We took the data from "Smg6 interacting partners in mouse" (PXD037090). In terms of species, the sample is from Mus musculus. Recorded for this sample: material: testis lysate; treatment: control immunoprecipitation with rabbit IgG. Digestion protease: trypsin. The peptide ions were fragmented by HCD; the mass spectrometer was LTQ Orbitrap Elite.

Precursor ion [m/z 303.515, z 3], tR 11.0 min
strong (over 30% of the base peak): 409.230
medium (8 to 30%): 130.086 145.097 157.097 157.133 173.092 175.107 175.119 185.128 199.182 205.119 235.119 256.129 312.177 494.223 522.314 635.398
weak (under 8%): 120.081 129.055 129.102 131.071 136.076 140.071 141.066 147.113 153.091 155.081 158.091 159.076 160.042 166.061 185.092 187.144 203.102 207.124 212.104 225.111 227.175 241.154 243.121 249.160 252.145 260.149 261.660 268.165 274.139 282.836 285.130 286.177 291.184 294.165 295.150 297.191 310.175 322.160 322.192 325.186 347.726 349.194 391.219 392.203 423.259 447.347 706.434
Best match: TTALIPHR (high)
Modified residues: none
Chemical formula: C40H69N13O11
Share of listed intensity explained: 71%
Backbone bonds with an ion: 6 of 7
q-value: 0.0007
From protein: Centrosomal protein of 72 kDa (Cep72, Q9D3R3)
Organism: Mus musculus
Measured neutral mass: 907.523 Da
Peaks accounted for: internal TA-CO 145.097, internal TA-H2O 155.081, internal AL-CO 157.133, y1-NH3 158.091, internal TA 173.092, a2 175.107, y1 175.119, b2-H2O 185.092, internal AL 185.128, internal LI-CO 199.182, b2 203.102, y3(2+) 205.119, internal PH-CO 207.124, internal LI 227.175, internal PH 235.119, b3-H2O 256.129, y4(2+) 261.660, internal TAL-H2O 268.165, b3 274.139, internal TAL 286.177, y2-H2O 294.165, y2-NH3 295.150, y2 312.177, y3-H2O 391.219, y3-NH3 392.203, y3 409.230, y4 522.314, y5 635.398, y6 706.434